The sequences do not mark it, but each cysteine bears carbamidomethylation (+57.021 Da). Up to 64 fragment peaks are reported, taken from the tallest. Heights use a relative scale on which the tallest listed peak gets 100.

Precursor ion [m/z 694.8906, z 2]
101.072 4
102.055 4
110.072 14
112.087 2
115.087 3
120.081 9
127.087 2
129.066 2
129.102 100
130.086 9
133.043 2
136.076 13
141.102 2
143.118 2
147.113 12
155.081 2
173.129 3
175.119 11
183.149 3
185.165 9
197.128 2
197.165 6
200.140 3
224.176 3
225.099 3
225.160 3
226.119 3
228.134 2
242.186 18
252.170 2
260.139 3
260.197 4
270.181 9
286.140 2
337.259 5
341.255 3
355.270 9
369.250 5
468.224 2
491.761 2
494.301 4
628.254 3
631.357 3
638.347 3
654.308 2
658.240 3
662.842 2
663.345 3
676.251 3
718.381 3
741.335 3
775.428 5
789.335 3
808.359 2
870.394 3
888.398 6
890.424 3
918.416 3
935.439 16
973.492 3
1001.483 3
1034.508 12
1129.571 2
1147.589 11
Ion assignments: 147.11 = y1; 260.20 = y2; 494.30 = y4; 631.36 = y5; 718.38 = y6; 935.44 = y8; 468.22 = y8²⁺; 1034.51 = y9; 1147.59 = y10; 638.35 = y11²⁺; 242.19 = b2; 355.27 = b3; 491.76 = b9²⁺; 129.10 = y1-H2O; 130.09 = y1-NH3; 918.42 = y8-NH3; 224.18 = b2-H2O; 225.16 = b2-NH3; 337.26 = b3-H2O; 341.26 = int KLV; 110.07 = immonium H; 120.08 = immonium F; 133.04 = immonium C(cam)
Likeliest peptide: LKLVCGSHSFIK [99%]
Mods: only the fixed ones | Formula: C63H105N17O16S | Monoisotopic mass: 1387.7646 Da | Share of listed intensity explained: 62% | Protein match: Myeloid cell nuclear differentiation antigen (MNDA, P41218) | Location: 381-392 | Protein's organism: Homo sapiens | Precursor neutral mass: 1387.767 Da | Stretches of unproven order: C5-G6

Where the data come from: Source organism: Homo sapiens. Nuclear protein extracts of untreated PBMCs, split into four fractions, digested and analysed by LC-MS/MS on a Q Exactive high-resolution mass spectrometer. Experimental condition: material: peripheral blood mononuclear cells; treatment: untreated control; extract: nuclear proteins; method: Q Exactive LC-MS/MS. The digestion used trypsin. Fragmented by HCD.